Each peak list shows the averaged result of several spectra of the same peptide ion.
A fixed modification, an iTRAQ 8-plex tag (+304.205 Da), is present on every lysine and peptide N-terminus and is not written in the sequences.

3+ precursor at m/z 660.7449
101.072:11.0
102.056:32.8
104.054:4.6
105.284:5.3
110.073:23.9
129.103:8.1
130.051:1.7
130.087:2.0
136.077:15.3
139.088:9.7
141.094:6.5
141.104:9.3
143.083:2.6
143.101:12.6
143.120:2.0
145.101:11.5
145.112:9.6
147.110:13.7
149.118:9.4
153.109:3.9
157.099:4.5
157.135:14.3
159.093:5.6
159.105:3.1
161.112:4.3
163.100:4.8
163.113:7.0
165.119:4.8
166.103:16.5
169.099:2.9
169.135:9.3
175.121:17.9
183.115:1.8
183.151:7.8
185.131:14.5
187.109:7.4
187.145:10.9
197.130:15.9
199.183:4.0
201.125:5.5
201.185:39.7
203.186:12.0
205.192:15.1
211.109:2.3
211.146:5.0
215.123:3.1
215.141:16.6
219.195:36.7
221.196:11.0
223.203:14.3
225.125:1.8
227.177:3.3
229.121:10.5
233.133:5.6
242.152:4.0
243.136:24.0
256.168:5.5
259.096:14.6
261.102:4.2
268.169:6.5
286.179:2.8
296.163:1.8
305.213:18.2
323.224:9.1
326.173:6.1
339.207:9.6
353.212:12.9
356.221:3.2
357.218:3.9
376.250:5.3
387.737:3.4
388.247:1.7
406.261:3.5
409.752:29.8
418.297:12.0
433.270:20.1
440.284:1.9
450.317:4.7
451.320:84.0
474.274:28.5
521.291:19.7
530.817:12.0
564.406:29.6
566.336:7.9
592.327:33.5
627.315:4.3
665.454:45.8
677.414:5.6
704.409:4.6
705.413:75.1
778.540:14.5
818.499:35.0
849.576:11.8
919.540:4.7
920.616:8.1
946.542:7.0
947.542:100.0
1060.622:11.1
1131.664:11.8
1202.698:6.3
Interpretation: TDALLEIAAITLK
ID confidence: 99%
Molecular formula: C76[13C]14H158N20[15N]2O26
Monoisotopic mass: 1979.2128 Da
Intensity explained: 44%
Bond coverage: 12 of 12
Source protein: Ribonuclease T (rnt, P30014)
Residues: 33-45
Stretches of unproven order: none
Labelled peaks: 102.056 = Imm-E | 256.168 = internal IAA | 268.169 = internal AIT-18 | 286.179 = internal AIT | 305.213 = intact tag | 356.221 = internal LLE | 357.218 = internal AAIT | 406.261 = b1 | 451.320 = y1 | 521.291 = b2 | 564.406 = y2 | 592.327 = b3 | 665.454 = y3 | 677.414 = a4 | 705.413 = b4 | 778.540 = y4 | 818.499 = b5 | 849.576 = y5 | 919.540 = a6 | 920.616 = y6 | 947.542 = b6 | 1060.622 = b7 | 1131.664 = b8 | 1202.698 = b9

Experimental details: Taxon: Escherichia coli. Fragmentation was carried out by HCD.